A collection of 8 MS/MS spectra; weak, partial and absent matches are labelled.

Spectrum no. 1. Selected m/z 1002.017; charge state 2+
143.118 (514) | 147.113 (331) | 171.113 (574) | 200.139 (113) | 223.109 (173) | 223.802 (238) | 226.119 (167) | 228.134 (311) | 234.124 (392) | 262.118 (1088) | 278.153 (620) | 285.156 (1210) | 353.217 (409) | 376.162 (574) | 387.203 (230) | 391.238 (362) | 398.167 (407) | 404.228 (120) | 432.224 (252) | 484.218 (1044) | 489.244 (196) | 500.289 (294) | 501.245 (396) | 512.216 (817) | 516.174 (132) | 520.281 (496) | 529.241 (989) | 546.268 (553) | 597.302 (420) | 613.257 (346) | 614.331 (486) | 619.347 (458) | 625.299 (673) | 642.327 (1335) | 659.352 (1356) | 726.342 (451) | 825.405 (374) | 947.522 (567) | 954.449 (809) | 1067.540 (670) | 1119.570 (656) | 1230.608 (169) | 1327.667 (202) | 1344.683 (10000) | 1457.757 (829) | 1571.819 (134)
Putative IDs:
* GLNFNLPQGDSQIVEIMK, probability 99%
Molecular formula: C88H143N23O28S
Precursor neutral mass: 2002.019 Da
Interpreted peaks:
y1: 147.113
y2: 278.153
y3: 391.238
y4: 520.281
y5: 619.347
y8: 947.522
y10: 1119.570
y12: 1344.683
y13: 1457.757
y14: 1571.819
b2: 171.113
b3: 285.156
b4: 432.224
b5: 546.268
b6: 659.352
y11-NH3: 1230.608
y12-NH3: 1327.667
b5-NH3: 529.241
b6-NH3: 642.327
a2: 143.118
a4: 404.228
internal LN-CO: 200.139
internal PQ: 226.119
internal LN: 228.134
internal NF-CO: 234.124
internal NF: 262.118
internal NFN: 376.162
internal PQGD: 398.167
internal LNFN: 489.244
internal PQGDSQ: 613.257

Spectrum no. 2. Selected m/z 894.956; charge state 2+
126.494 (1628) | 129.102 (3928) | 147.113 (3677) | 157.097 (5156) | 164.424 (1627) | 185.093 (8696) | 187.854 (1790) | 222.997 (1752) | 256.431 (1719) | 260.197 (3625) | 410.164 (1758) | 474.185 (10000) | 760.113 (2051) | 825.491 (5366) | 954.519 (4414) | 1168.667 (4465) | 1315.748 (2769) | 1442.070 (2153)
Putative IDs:
* PSSSDFTLEFASFLLK, probability 90%
Molecular formula: C84H125N17O26
Precursor neutral mass: 1787.897 Da
Interpreted peaks:
y1: 147.113
y2: 260.197
y7: 825.491
y8: 954.519
y10: 1168.667
y11: 1315.748
b2: 185.093
b5: 474.185
y1-H2O: 129.102
a2: 157.097

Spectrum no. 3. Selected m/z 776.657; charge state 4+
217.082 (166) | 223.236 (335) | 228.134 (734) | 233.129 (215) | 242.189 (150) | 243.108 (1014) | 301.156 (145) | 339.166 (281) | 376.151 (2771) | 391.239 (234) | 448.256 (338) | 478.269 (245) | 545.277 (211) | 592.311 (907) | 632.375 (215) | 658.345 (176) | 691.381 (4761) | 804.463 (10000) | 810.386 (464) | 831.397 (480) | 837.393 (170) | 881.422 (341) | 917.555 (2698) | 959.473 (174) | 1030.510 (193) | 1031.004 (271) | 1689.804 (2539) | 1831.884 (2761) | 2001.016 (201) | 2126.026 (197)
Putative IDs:
* AAPYDPHGVAVVHESMVALNQIIVNSMIK, probability 90%
Molecular formula: C138H223N37O40S2
Precursor neutral mass: 3102.599 Da
Interpreted peaks:
y3: 391.239
y4: 478.269
y5: 592.311
y6: 691.381
y7: 804.463
y8: 917.555
b16++: 831.397
b18: 1831.884
y2-H2O: 242.189
internal ES: 217.082
internal LN: 228.134
internal NQ: 243.108
internal PYD: 376.151

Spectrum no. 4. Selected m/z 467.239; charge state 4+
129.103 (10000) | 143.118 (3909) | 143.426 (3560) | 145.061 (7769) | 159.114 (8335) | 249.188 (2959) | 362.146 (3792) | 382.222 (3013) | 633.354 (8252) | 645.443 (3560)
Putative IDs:
* SGESVDSHIAHIAVATGSK, probability 60%
Precursor neutral mass: 1864.927 Da
Interpreted peaks:
y7: 633.354
b2: 145.061
y1-H2O: 129.103

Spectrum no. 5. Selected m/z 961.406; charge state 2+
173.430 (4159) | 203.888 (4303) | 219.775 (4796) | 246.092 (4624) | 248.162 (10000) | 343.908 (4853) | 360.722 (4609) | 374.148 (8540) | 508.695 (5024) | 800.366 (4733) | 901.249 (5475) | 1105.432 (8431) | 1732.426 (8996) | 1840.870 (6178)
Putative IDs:
* NMQPYIHNDEADMDTK, probability 60%
Precursor neutral mass: 1920.797 Da
Interpreted peaks:
y2: 248.162
b2: 246.092
b3: 374.148

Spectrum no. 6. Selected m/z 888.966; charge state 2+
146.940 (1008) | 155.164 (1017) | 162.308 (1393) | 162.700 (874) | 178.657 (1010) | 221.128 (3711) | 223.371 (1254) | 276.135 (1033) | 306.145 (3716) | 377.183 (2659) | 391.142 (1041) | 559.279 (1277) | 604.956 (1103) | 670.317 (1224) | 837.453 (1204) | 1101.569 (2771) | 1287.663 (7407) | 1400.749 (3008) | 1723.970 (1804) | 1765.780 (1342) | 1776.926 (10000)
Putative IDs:
* TFGALSVTYNEKYRK, probability 90%
Molecular formula: C81H125N21O24
Precursor neutral mass: 1775.917 Da
Interpreted peaks:
y6: 837.453
y8: 1101.569
y10: 1287.663
y11: 1400.749
b3: 306.145
b4: 377.183
b6-H2O: 559.279
a2: 221.128
precursor: 1776.926
internal FGA: 276.135

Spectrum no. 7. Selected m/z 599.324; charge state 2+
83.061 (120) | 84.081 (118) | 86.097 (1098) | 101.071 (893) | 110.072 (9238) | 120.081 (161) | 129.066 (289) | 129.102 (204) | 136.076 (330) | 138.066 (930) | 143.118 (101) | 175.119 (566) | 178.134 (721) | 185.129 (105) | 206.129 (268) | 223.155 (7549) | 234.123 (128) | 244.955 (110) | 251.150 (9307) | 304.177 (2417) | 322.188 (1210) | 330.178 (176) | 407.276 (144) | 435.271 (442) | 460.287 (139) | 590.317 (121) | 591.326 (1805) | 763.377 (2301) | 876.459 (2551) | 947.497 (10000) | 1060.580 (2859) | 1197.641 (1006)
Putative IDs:
* HLAIGDMITAR, probability 99%
Molecular formula: C51H88N16O15S
Precursor neutral mass: 1196.633 Da
Interpreted peaks:
y1: 175.119
y4: 460.287
y5: 591.326
y7: 763.377
y8: 876.459
y9: 947.497
y10: 1060.580
b2: 251.150
b3: 322.188
b4: 435.271
y3-NH3: 330.178
b3-H2O: 304.177
a2: 223.155
a4: 407.276
precursor-H2O++: 590.317
precursor: 1197.641
internal LA: 185.129
imm L/I: 86.097
imm H: 110.072

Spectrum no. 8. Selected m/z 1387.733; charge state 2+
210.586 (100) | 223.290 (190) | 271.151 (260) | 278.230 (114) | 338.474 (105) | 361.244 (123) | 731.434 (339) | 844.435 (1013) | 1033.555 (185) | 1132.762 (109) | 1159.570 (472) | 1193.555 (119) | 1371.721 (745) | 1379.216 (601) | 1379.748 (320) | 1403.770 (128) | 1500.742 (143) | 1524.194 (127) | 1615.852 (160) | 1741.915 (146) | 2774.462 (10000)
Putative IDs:
* RNPTFIDLSDLVEQISNTGLAETLK, probability 90%
Molecular formula: C121H200N32O42
Precursor neutral mass: 2773.451 Da
Interpreted peaks:
y3: 361.244
y7: 731.434
y10: 1033.555
b2: 271.151
b7: 844.435
b10: 1159.570
b12: 1371.721
b13: 1500.742
b15: 1741.915
precursor-NH3++: 1379.216
precursor: 2774.462

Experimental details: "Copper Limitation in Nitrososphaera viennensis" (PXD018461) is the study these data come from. This one is from Nitrososphaera viennensis EN76. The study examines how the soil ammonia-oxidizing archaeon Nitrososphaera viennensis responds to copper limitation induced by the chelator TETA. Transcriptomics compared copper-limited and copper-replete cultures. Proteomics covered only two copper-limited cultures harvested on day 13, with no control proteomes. Proteins were proteolysed with trypsin. The mass spectrometer was Q Exactive Plus. Fragment peaks have been charge-reduced to 1+ wherever their charge could be determined.